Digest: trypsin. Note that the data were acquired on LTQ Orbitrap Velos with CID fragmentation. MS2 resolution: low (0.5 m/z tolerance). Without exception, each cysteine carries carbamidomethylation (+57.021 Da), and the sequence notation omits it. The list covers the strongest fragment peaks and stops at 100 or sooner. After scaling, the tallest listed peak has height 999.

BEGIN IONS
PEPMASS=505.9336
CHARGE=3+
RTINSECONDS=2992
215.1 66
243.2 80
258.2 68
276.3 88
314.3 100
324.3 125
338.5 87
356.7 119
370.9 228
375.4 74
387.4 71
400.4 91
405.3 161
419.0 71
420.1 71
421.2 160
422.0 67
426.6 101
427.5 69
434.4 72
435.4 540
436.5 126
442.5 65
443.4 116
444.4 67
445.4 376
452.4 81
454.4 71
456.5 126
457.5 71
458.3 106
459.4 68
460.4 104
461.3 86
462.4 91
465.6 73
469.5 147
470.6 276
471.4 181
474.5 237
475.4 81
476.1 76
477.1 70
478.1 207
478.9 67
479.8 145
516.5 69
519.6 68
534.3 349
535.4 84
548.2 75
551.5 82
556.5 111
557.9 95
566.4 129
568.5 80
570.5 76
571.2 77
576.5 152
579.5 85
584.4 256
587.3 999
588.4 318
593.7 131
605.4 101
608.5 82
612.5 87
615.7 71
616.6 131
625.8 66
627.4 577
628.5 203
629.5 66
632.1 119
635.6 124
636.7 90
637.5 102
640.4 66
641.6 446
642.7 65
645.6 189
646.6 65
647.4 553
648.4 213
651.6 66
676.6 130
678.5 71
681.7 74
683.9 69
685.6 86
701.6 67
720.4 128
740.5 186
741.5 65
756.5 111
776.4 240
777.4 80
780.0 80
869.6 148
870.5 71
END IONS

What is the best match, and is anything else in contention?
IRDLELELEEEK, 99%

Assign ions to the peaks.
627.4: b_5, 647.4: y_5, 435.4: b_7^2+, 445.4: y_7^2+, 534.3: y_4, 776.4: y_6, 370.9: b_6^2+, 648.4: y_5 isotope, 628.5: b_5 isotope, 740.5: b_6, 405.3: y_3, 869.6: b_7, 566.4: y_9^2+, 556.5: b_9^2+, 314.3: b_5^2+, 276.3: y_2, 685.6: b_11^2+, 535.4: y_4 isotope, 777.4: y_6 isotope, 870.5: b_7 isotope, 258.2: y_2-H2O, 741.5: b_6 isotope